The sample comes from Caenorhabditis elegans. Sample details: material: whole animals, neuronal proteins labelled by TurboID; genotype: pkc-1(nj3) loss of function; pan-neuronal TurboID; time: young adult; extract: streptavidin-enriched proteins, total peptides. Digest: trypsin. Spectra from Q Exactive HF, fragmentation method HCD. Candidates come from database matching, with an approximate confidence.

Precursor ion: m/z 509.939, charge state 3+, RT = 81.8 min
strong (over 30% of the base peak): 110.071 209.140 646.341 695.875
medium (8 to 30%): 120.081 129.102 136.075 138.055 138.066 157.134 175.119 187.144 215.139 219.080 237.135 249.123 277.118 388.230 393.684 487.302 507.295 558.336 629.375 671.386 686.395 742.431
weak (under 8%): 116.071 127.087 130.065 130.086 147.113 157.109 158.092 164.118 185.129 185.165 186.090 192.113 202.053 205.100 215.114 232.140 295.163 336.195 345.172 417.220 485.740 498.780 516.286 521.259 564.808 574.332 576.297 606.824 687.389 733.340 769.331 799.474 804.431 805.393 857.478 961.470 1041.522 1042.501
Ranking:
* HVYDRDLAAVGVGR	0.99
PTMs: none; Cleavages seen: 12 of 13; Protein match: Cytochrome b-c1 complex subunit 1, mitochondrial (ucr-1, P98080); Protein positions: 439-452; Taxon: Caenorhabditis elegans
Fragment annotation: 110.071 Imm-H, 136.075 Imm-Y, 157.109 y1-H2O, 157.134 int. LA-CO, 158.092 y1-NH3, 175.119 y1, 185.129 int. LA, 209.140 a2, 215.114 y2-NH3, 232.140 y2, 237.135 b2, 388.230 y4, 393.684 b6 2+, 485.740 b8 2+, 487.302 y5, 498.780 y10-NH3 2+, 507.295 y10 2+, 521.259 b9 2+, 558.336 y6, 564.808 y11 2+, 629.375 y7, 646.341 y12 2+, 695.875 y13 2+, 769.331 b6-NH3, 857.478 y9